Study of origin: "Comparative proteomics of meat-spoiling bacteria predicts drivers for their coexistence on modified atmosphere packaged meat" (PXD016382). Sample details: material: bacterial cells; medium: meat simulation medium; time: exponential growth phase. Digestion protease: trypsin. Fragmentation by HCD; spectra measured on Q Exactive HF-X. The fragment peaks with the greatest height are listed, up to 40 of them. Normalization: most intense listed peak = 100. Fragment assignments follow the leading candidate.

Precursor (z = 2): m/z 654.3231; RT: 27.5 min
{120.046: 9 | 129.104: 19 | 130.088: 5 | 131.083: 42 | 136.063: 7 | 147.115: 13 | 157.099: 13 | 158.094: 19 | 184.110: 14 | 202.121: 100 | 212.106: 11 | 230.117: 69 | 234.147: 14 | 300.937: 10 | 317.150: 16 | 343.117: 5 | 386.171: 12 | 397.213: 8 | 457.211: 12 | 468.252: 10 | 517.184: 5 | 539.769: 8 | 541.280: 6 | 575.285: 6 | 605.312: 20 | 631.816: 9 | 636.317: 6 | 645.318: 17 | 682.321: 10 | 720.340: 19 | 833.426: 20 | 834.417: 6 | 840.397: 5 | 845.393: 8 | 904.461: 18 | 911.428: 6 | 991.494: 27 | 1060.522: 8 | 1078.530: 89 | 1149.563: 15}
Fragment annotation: 147.115 y1; 234.147 y2; 397.213 y3; 468.252 y4; 605.312 y5; 720.340 y6; 833.426 y7; 904.461 y8; 991.494 y9; 1078.530 y10; 539.769 y10 2+; 1149.563 y11; 575.285 y11 2+; 230.117 b2; 317.150 b3; 840.397 b8; 911.428 b9; 129.104 y1-H2O; 130.088 y1-NH3; 1060.522 y10-H2O; 212.106 b2-H2O; 386.171 b4-H2O; 457.211 b5-H2O; 131.083 a1; 202.121 a2; 645.318 precursor-H2O 2+
Ranked matches:
- [Carbamidomethyl]-TASSAIDHAYSK	more likely than not
Neutral mass: 1306.632 Da